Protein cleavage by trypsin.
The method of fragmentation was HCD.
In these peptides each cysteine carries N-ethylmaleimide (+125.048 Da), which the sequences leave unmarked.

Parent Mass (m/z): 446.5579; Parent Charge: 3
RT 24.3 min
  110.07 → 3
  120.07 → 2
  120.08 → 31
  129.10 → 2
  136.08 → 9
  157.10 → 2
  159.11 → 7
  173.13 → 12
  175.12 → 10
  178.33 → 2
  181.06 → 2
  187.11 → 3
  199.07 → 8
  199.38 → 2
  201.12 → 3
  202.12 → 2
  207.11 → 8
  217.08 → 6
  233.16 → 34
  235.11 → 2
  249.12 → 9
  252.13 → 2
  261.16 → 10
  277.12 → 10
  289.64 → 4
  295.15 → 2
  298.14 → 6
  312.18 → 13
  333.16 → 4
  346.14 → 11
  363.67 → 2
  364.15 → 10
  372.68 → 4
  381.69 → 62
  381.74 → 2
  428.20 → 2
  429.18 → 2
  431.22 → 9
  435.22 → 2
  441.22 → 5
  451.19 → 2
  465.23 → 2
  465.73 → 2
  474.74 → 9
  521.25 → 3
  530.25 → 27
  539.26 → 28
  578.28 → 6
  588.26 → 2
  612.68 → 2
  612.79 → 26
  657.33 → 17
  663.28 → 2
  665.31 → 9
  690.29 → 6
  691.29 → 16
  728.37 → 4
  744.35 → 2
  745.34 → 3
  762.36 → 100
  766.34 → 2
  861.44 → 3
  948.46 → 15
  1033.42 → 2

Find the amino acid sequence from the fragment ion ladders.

The neutral mass is 1336.652 Da for the 3+ precursor at m/z 446.5579.

y fragments, read from the C-terminus, starting with one water and one proton (19.018):
y1 175.12: +156.10 = R
y2 312.18: +137.06 = H
y3 441.22: +129.04 = E
y4 578.28: +137.06 = H
y5 665.31: +87.03 = S
y6 762.36: +97.05 = P
y7 861.44: +99.08 = V
y8 948.46: +87.02 = S
Beyond the last y ion, up to the whole peptide (MH+): 389.20 = a stretch of undetermined residues

These steps get as far as {389.20}SVPSHEHR, leaving the gaps open.

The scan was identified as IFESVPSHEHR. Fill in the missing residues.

IFE weighs 389.195, for the gap of 389.20.
Whole peptide: calculated 1336.652 Da, measured 1336.652.

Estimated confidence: 99%
Annotated peaks: imm H = 110.07 | imm F = 120.08 | SV-CO internal = 159.11 | y(1) = 175.12 | SV internal = 187.11 | ES-H2O internal = 199.07 | ES internal = 217.08 | a(2) = 233.16 | FE-CO internal = 249.12 | b(2) = 261.16 | FE internal = 277.12 | y(4)++ = 289.64 | y(2)-NH3 = 295.15 | y(2) = 312.18 | y(5)++ = 333.16 | FES-H2O internal = 346.14 | FES internal = 364.15 | y(6)-H2O++ = 372.68 | y(6)++ = 381.69 | y(7)++ = 431.22 | y(3) = 441.22 | PSHE internal = 451.19 | y(8)-H2O++ = 465.73 | y(8)++ = 474.74 | y(9)-H2O++ = 530.25 | y(9)++ = 539.26 | y(4) = 578.28 | PSHEH internal = 588.26 | y(10)++ = 612.79 | y(5) = 665.31 | y(6)-H2O = 744.35 | y(6)-NH3 = 745.34 | y(6) = 762.36 | y(7) = 861.44 | y(8) = 948.46